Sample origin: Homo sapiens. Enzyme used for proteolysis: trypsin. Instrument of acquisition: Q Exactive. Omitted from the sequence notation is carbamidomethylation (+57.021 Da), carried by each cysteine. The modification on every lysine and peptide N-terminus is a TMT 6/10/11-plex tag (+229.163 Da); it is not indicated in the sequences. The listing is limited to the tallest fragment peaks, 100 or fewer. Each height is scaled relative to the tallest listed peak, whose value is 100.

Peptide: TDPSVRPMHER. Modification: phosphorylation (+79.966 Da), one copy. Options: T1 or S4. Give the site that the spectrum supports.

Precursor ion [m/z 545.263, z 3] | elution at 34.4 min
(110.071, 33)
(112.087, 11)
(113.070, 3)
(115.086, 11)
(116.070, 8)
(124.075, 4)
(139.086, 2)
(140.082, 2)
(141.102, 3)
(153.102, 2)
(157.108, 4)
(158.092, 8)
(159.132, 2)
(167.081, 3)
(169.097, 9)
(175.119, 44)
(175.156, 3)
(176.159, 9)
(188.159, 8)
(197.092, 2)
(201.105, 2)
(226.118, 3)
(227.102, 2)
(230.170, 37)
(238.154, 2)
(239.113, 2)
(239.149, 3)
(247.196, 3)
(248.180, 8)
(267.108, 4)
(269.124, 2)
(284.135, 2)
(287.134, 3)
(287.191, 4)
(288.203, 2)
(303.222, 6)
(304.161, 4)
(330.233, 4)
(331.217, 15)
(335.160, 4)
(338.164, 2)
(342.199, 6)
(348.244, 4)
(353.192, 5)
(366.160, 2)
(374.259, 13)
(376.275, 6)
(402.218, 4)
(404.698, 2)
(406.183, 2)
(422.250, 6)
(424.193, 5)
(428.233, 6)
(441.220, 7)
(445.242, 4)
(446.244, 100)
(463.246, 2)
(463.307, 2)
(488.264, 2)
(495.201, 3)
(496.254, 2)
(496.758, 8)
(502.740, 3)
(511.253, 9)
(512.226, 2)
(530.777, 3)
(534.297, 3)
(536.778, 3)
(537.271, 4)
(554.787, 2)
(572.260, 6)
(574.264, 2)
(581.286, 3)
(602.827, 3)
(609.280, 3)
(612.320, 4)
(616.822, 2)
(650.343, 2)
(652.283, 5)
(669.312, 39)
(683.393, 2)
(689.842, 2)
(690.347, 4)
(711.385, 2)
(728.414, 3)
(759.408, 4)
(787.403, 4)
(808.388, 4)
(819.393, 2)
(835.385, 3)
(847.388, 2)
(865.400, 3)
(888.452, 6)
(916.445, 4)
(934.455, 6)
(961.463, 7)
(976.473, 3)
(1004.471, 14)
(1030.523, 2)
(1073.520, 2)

Compatible with b1 at 331.217 and b2 at 446.244: S4. Not compatible: T1. The modification lies on S4, hence TDPS(+79.97)VRPMHER.

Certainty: almost certain
Peaks accounted for: 175.119 -> y1; 304.161 -> y2; 441.220 -> y3; 572.260 -> y4; 669.312 -> y5; 335.160 -> y5++; 652.283 -> y10++; 331.217 -> b1; 446.244 -> b2; 157.108 -> y1-H2O; 158.092 -> y1-NH3; 287.134 -> y2-NH3; 424.193 -> y3-NH3; 808.388 -> y6-NH3; 404.698 -> y6-NH3++; 428.233 -> b2-H2O; 612.320 -> b4-H3PO4; 711.385 -> b5-H3PO4; 616.822 -> b9-H3PO4++; 303.222 -> a1; 239.113 -> int. HE-CO; 267.108 -> int. HE; 366.160 -> int. PMH; 495.201 -> int. PMHE; 110.071 -> H immonium; 112.087 -> R-NH3 immonium; 230.170 -> intact tag